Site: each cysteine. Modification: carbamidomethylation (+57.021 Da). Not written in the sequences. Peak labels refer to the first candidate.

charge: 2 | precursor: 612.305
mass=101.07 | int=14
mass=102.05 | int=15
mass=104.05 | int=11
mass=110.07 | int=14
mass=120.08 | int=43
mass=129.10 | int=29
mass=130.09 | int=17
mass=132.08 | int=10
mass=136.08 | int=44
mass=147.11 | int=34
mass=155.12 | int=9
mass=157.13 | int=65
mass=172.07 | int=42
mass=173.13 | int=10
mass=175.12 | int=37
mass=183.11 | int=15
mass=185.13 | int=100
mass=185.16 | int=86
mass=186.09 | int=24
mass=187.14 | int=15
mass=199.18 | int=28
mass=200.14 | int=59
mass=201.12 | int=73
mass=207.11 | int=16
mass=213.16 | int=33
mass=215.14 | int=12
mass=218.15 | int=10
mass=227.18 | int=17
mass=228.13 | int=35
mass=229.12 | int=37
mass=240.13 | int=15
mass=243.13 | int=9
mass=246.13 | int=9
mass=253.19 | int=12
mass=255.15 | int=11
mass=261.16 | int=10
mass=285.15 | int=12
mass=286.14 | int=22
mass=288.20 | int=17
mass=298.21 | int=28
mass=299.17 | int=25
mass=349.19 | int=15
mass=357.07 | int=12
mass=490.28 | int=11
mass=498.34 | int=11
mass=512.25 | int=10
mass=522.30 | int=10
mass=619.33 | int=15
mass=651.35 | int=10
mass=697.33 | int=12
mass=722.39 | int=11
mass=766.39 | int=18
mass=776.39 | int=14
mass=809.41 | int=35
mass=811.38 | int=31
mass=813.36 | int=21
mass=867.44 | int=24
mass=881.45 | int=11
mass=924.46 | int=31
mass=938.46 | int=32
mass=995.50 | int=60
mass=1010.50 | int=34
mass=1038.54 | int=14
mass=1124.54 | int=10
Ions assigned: 175.12 -> y1, 490.28 -> y4, 619.33 -> y5, 766.39 -> y6, 867.44 -> y7, 995.50 -> y9, 1124.54 -> y10, 229.12 -> b2, 286.14 -> b3, 201.12 -> a2, 102.05 -> imm(E), 104.05 -> imm(M), 120.08 -> imm(F)
Candidates:
* VEGATFEMLAR [99%]
Elemental formula: C53H86N14O17S
Matched intensity: 24%
Neutral mass: 1222.595 Da
Likely also present: IAILNANYMAK (2+), giving 147.11 -> y1, 185.13 -> b2, 218.15 -> y2, 298.21 -> b3, 349.19 -> y3, 512.25 -> y4, 697.33 -> y6, 811.38 -> y7, 924.46 -> y8

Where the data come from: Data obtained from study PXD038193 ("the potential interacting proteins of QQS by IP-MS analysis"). Species of origin: Arabidopsis thaliana. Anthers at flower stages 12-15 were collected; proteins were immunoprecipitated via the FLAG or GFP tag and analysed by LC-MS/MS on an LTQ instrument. Sample details: material: anthers; time: flower stage 12-15; genotype: QQS overexpression (35S:QQS-Flag); extract: anti-FLAG immunoprecipitation. The digesting enzyme was trypsin. MS instrument: LTQ | fragmentation: HCD.